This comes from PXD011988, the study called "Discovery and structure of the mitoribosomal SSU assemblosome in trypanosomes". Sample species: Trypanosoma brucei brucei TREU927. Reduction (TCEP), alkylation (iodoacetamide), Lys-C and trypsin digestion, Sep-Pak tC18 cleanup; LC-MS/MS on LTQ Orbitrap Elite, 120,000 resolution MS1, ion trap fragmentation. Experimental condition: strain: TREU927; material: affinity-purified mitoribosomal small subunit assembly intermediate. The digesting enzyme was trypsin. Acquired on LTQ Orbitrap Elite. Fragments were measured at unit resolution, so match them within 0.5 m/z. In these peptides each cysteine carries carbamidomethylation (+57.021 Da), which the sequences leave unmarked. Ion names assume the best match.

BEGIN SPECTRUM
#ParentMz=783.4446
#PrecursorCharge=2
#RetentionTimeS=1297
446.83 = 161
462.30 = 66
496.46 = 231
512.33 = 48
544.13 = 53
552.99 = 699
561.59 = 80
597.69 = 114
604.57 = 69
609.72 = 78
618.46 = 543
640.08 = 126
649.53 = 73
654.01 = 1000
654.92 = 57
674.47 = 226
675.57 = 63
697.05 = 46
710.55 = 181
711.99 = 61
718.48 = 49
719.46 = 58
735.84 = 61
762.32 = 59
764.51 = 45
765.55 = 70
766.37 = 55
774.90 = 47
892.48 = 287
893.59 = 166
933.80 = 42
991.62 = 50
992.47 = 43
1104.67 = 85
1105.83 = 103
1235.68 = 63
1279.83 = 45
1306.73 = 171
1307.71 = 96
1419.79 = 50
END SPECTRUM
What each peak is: {"446.83": "b7 2+", "462.30": "y4", "496.46": "b8 2+", "512.33": "b4", "552.99": "b9 2+", "618.46": "b10 2+", "649.53": "b5", "654.01": "b11 2+", "674.47": "y6", "675.57": "y6 isotope", "710.55": "b12 2+", "892.48": "b7", "893.59": "b7 isotope", "991.62": "b8", "1104.67": "b9", "1235.68": "b10", "1306.73": "b11", "1307.71": "b11 isotope", "1419.79": "b12"}
ID: IIREHQDVLMALK
ID confidence: 99%
Chemical formula: C69H120N20O19S
Calculated mass: 1564.8759 Da
Matched intensity: 76%
Bonds covered: 8 of 12
Protein: Uncharacterized protein (Tb10.70.4850, Q38BW5)
Residues: 82-94
Order not shown by the fragments: I1-E4, Q6-D7